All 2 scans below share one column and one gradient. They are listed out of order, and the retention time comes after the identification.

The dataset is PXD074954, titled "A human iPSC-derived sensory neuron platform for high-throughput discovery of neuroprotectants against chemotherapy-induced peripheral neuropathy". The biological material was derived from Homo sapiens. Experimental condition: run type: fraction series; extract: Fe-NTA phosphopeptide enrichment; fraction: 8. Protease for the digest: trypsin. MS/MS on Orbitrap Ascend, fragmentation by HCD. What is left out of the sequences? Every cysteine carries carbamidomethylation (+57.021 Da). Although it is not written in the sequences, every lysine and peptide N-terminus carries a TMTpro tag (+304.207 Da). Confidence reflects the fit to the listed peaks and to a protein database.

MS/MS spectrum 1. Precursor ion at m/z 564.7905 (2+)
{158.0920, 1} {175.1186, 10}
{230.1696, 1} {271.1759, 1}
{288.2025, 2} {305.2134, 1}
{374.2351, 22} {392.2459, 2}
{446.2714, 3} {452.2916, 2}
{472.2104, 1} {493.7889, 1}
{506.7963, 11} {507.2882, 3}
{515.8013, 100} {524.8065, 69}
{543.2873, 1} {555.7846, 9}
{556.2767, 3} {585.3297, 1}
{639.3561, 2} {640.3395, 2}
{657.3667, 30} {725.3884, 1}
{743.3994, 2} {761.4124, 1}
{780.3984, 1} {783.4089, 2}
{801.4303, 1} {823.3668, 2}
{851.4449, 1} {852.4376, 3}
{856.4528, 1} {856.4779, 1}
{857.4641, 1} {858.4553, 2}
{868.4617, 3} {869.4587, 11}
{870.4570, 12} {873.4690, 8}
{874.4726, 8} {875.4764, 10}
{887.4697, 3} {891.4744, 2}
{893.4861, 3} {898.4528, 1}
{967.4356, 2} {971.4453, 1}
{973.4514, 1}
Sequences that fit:
#1 S(ph)PNGTIR (0.99)
Marked peaks: prec-H3PO4++ 515.80, y6 657.37, y1 175.12, prec-H2O++ 555.78, prec-NH3++ 556.28, y4 446.27, b5-H3PO4 743.40, y6-H2O 639.36, y2 288.20, y6-NH3 640.34, b5-H2O 823.37, y5-NH3 543.29, y1-NH3 158.09, y2-NH3 271.18, whole tag 305.21, b3-H3PO4 585.33, b1 472.21, b6-H3PO4 856.48
Recorded at 30.9 min

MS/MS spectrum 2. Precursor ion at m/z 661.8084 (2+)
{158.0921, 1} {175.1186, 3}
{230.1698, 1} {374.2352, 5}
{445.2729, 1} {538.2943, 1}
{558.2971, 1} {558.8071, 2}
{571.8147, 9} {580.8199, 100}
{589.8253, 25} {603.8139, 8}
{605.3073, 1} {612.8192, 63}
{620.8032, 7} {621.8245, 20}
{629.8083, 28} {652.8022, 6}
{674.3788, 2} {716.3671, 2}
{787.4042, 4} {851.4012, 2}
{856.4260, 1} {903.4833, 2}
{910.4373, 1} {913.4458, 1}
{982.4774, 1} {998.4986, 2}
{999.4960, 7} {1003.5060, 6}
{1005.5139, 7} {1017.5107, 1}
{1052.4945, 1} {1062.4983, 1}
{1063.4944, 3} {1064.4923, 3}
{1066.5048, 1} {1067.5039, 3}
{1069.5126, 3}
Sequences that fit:
#1 S(ph)AGTATQM(ox)R (0.98)
Marked peaks: prec-H3PO4++ 612.82, prec-CH4SO++ 629.81, prec-H2O++ 652.80, y8-CH4SO 787.40, y1 175.12, y8 851.40, y7-CH4SO 716.37, b7-H3PO4 903.48, b5-H3PO4 674.38, b2-H3PO4 445.27, y5-CH4SO 558.30, y1-NH3 158.09
Recorded at 22.9 min